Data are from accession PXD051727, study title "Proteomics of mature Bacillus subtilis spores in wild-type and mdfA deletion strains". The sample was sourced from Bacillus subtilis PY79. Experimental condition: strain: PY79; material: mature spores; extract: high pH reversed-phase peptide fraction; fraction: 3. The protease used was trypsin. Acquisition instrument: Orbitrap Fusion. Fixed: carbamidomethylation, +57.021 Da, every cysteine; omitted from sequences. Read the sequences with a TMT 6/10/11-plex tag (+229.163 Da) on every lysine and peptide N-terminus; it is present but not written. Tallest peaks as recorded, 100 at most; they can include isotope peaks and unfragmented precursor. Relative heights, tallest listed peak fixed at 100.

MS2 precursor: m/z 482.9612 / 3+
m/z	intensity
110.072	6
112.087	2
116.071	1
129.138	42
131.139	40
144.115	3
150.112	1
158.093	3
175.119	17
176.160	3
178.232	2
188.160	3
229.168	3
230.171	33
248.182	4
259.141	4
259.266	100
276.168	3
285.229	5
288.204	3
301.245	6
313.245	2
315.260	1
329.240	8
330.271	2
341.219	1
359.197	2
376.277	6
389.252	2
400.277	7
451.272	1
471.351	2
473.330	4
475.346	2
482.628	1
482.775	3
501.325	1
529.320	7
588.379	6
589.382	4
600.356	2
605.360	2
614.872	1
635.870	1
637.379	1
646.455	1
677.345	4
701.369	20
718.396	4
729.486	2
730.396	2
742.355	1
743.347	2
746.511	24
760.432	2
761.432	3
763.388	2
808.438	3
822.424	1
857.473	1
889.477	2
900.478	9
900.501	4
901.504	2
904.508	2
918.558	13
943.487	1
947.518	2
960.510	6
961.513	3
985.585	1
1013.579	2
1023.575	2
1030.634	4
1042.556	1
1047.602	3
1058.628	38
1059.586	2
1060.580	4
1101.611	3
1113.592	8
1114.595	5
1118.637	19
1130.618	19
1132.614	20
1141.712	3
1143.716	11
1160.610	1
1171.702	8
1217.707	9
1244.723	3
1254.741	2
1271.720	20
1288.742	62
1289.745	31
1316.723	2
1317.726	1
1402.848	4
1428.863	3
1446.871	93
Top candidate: VAEGDKITR
Conf.: 0.99
Mods: only the fixed ones | Precursor mass error: +0.7 ppm | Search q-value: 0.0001 | From protein: DNA-directed RNA polymerase subunit beta' (rpoC, P37871) | Position in protein: 1012-1020 | Neutral mass: 1445.862 Da
Interpreted peaks: y1 = 175.119, y2 = 276.168, y3 = 389.252, y4 = 746.511, y6 = 918.558, y7 = 1047.602, y8 = 1118.637, b1 = 329.240, b2 = 400.277, b3 = 529.320, b5 = 701.369, b6 = 1058.628, b7 = 1171.702, y1-NH3 = 158.093, y2-NH3 = 259.141, y4-NH3 = 729.486, y6-NH3++ = 451.272, y8-NH3 = 1101.611, b8-H2O = 1254.741, a1 = 301.245, a3 = 501.325, a6 = 1030.634, a7 = 1143.716, prec = 1446.871, imm R-NH3 = 112.087, cleaved tag = 230.171, tag reporter = 129.138, tag reporter = 131.139